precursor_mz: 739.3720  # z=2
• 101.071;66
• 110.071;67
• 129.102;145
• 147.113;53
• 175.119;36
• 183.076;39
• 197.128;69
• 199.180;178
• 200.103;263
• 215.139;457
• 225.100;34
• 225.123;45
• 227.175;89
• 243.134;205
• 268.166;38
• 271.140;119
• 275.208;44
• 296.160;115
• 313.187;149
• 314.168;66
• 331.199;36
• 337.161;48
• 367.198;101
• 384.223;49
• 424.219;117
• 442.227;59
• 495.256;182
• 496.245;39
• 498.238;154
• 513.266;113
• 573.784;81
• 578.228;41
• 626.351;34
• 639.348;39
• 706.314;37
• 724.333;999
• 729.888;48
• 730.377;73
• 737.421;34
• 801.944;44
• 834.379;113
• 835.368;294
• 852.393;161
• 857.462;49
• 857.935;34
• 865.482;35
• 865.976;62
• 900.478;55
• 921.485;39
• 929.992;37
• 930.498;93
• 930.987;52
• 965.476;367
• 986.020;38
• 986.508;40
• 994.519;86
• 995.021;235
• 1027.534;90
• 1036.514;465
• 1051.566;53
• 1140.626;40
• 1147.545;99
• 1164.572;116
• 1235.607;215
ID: EIAQALQPEMGYK (99%)
Modifications: none; Molecular formula: C65H104N16O21S; Monoisotopic mass: 1476.7283 Da; Precursor mass error: +0.8 ppm; Explained intensity: 73%; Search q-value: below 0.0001; Observed mass: 1476.729 Da
Marked peaks:
• 101.071;66 = imm Q
• 110.071;67 = ?
• 129.102;145 = y1-H2O
• 147.113;53 = y1
• 175.119;36 = ?
• 183.076;39 = ?
• 197.128;69 = ?
• 199.180;178 = ?
• 200.103;263 = internal AQ
• 215.139;457 = a2
• 225.100;34 = ?
• 225.123;45 = b2-H2O
• 227.175;89 = ?
• 243.134;205 = b2
• 268.166;38 = ?
• 271.140;119 = internal AQA
• 275.208;44 = ?
• 296.160;115 = b3-H2O
• 313.187;149 = internal IAQ
• 314.168;66 = b3
• 331.199;36 = ?
• 337.161;48 = ?
• 367.198;101 = y3
• 384.223;49 = internal IAQA
• 424.219;117 = b4-H2O
• 442.227;59 = b4
• 495.256;182 = b5-H2O
• 496.245;39 = b5-NH3
• 498.238;154 = y4
• 513.266;113 = b5
• 573.784;81 = y10-H2O²⁺
• 578.228;41 = internal PEMGY
• 626.351;34 = b6
• 639.348;39 = ?
• 706.314;37 = ?
• 724.333;999 = y6
• 729.888;48 = ?
• 730.377;73 = ?
• 737.421;34 = ?
• 801.944;44 = ?
• 834.379;113 = y7-H2O
• 835.368;294 = y7-NH3
• 852.393;161 = y7
• 857.462;49 = ?
• 857.935;34 = ?
• 865.482;35 = ?
• 865.976;62 = ?
• 900.478;55 = ?
• 921.485;39 = ?
• 929.992;37 = ?
• 930.498;93 = ?
• 930.987;52 = ?
• 965.476;367 = y8
• 986.020;38 = ?
• 986.508;40 = ?
• 994.519;86 = ?
• 995.021;235 = ?
• 1027.534;90 = ?
• 1036.514;465 = y9
• 1051.566;53 = ?
• 1140.626;40 = ?
• 1147.545;99 = y10-NH3
• 1164.572;116 = y10
• 1235.607;215 = y11

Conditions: The sample material stems from Akkermansia muciniphila ATCC BAA-835. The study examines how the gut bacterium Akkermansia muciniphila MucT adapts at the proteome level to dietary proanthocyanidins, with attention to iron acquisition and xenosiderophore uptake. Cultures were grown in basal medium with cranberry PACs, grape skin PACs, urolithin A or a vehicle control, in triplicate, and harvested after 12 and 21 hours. Sample conditions: strain: MucT (ATCC BAA-835); material: cells; medium: basal medium; treatment: vehicle control; time: 12 h. The digestion used trypsin. These are HCD spectra acquired on Orbitrap Exploris 480.